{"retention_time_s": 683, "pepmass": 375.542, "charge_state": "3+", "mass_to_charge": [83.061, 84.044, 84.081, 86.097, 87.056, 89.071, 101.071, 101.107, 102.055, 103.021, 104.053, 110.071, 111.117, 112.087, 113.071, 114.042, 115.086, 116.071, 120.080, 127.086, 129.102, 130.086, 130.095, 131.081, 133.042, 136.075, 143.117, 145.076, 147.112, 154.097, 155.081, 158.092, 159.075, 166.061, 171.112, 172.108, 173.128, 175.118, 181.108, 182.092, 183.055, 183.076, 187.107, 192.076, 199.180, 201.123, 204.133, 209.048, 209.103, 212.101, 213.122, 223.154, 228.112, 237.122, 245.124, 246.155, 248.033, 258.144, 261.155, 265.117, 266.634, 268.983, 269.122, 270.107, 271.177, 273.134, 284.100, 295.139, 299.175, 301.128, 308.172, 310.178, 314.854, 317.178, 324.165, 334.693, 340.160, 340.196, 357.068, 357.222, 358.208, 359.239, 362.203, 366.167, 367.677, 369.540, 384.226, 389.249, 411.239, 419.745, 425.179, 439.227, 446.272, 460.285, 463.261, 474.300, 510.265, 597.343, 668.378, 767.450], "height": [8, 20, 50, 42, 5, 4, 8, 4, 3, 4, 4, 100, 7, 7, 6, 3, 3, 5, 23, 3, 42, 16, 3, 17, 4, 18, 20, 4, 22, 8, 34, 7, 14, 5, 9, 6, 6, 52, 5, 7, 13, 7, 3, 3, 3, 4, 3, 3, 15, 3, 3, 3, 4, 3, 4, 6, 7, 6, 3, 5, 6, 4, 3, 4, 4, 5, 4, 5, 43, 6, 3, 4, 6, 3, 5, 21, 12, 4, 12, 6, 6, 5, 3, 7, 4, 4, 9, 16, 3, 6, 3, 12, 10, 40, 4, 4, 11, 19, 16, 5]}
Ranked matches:
* QASAVAHATLR [0.99]
Calculated monoisotopic mass: 1123.6098 Da
Explained intensity: 55%
Order taken from the database: Q1-A2, T9-L10
Peak labels: imm. Q-NH3 at 84.044 | imm. L/I at 86.097 | a1 at 101.071 | imm. H at 110.071 | imm. R-NH3 at 112.087 | internal AS-CO at 131.081 | internal AV-CO at 143.117 | y1-NH3 at 158.092 | internal AS at 159.075 | internal AV at 171.112 | a2 at 172.108 | y1 at 175.118 | internal AH-CO at 181.108 | b2-H2O at 182.092 | b2-NH3 at 183.076 | internal AH at 209.103 | internal SAV at 258.144 | b3-H2O at 269.122 | b3-NH3 at 270.107 | y2-NH3 at 271.177 | y5²⁺ at 299.175 | internal VAH at 308.172 | b7-H2O²⁺ at 324.165 | y6²⁺ at 334.693 | b4-H2O at 340.160 | p-H2O³⁺ at 369.540 | y7²⁺ at 384.226 | y3 at 389.249 | y8²⁺ at 419.745 | b5-H2O at 439.227 | y4 at 460.285 | y9²⁺ at 463.261 | b6-H2O at 510.265 | y5 at 597.343 | y6 at 668.378 | y7 at 767.450

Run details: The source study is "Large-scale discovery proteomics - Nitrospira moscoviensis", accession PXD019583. The sample originates from Nitrospira moscoviensis. Sample details: run type: fraction series; strain: M-1; genome: NZ_CP011801.1; material: cells; medium: NOB mineral salts medium with nitrite; setting: membrane bioreactor, steady state; extract: soluble protein fraction, high pH reversed-phase fractionated; fraction: high pH fraction 3. Cleavage enzyme: trypsin. Acquisition instrument: Q Exactive.